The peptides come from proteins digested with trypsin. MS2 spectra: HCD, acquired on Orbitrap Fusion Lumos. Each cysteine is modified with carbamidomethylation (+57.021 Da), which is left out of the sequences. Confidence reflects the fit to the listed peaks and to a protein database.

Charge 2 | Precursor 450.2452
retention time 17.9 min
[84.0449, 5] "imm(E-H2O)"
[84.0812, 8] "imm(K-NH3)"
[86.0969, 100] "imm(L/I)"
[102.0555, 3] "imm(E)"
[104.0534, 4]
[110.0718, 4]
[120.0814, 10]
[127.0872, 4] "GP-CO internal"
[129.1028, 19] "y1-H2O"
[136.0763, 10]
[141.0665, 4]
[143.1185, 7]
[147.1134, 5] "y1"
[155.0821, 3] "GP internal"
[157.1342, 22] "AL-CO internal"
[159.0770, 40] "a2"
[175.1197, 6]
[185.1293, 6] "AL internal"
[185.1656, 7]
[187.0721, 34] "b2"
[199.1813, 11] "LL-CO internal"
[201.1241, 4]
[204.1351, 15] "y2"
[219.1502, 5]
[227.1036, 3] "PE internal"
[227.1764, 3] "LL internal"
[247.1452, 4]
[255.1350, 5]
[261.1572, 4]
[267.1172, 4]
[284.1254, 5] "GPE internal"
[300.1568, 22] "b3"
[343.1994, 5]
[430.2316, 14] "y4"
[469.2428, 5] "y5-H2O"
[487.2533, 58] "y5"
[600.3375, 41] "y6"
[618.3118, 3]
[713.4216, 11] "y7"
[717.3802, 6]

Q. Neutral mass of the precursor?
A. The expression (m/z − 1.00728) × 2 evaluates to 898.476 Da.

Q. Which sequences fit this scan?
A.
#1 DALLGPEGK [0.99]

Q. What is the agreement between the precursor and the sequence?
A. Computed m/z 450.2453, giving -0.2 ppm error.

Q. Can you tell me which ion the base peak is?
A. The annotation at m/z 86.0969 is imm(L/I), which stands for the immonium ion of leucine or isoleucine.